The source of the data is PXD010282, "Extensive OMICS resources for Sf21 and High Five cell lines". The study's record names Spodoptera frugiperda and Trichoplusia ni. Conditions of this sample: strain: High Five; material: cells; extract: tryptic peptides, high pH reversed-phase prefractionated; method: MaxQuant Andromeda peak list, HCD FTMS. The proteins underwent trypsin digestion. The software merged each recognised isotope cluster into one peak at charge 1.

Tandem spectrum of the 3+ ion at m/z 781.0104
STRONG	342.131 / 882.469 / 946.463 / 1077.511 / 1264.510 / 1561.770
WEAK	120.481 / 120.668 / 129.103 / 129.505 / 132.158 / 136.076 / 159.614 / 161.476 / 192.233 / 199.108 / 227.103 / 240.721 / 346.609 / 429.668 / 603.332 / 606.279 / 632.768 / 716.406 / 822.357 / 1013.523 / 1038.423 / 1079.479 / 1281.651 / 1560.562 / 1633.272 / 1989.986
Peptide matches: {"RVM(+15.99)SLLDDMPEDTSETDENK": 0.90}
Intensity explained: 67%; Bonds covered: 7 of 19; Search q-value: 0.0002; From protein: peptidylprolyl isomerase (LOC113493388, A0A7E5VFS7); Protein positions: 286-305; Neutral mass: 2340.009 Da; Order taken from the database: R1-L5, P10-E11, D12-T13, S14-E15, T16-K20
Peak assignments: 129.103 = y1-H2O | 199.108 = int. PE-CO | 227.103 = int. PE | 342.131 = int. PED | 603.332 = b5 | 606.279 = y5 | 632.768 = y11^2+ | 716.406 = b6 | 822.357 = y7 | 882.469 = b8-CH4SO | 946.463 = b8 | 1038.423 = y9 | 1077.511 = b9 | 1264.510 = y11